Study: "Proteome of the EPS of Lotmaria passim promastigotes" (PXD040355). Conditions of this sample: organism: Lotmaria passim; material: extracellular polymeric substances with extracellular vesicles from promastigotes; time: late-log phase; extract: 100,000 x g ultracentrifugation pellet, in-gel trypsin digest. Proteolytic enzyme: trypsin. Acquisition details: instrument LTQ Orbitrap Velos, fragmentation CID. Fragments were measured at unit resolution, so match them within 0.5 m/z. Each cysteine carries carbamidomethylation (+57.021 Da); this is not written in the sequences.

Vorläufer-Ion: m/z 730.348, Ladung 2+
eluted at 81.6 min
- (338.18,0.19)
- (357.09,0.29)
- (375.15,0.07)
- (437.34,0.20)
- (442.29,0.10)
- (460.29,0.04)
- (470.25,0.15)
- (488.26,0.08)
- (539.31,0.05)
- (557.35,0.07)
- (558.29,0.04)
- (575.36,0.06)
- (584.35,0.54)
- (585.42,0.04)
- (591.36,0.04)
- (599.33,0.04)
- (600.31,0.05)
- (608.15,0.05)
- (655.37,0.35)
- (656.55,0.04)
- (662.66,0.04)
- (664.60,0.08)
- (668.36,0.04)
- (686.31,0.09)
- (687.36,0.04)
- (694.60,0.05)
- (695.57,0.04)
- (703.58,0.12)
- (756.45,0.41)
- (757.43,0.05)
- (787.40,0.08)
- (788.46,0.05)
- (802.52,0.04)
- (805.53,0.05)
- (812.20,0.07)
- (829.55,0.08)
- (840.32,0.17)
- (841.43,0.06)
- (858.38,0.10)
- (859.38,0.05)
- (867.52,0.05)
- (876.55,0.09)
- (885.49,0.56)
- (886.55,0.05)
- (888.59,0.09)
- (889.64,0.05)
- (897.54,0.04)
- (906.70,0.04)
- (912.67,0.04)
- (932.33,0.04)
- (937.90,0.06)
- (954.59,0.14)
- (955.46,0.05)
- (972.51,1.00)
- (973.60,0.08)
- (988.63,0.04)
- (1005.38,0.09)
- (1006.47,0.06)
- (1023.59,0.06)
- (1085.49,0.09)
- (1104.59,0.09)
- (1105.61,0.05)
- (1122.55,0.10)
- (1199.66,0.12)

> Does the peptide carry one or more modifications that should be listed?
Nope.

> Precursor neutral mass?
Multiplying (m/z − 1.00728) by 2 gives a neutral mass of 1458.681 Da.

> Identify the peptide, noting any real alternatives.
- EMNLSETAFVYR (99%)

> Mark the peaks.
{"y8": 972.51, "y7": 885.49, "y4": 584.35, "y6": 756.45, "y5": 655.37, "b3-18": 357.09, "y3": 437.34, "y2": 338.18, "b4-18": 470.25, "y8-18": 954.59, "y10": 1199.66, "b8-18": 858.38, "b10": 1122.55, "b9-18": 1005.38, "b10-18": 1104.59, "b6-18": 686.31, "y9": 1085.49, "b8": 876.55, "b4": 488.26, "b7-18": 787.40, "y8 isotope": 973.60, "b5-18": 557.35, "b3": 375.15, "b5": 575.36, "b9": 1023.59, "y7 isotope": 886.55, "y7-18": 867.52, "y10^2+": 600.31, "y6 isotope": 757.43, "a4": 460.29, "y5 isotope": 656.55, "y4 isotope": 585.42}

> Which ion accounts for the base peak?
m/z 972.51 is assigned as y8, that is, the last 8 residues (SETAFVYR), charge 1+.

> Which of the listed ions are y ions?
y2, y3, y4, y5, y6, y7, y8, y9 and y10.

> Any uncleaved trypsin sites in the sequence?
None.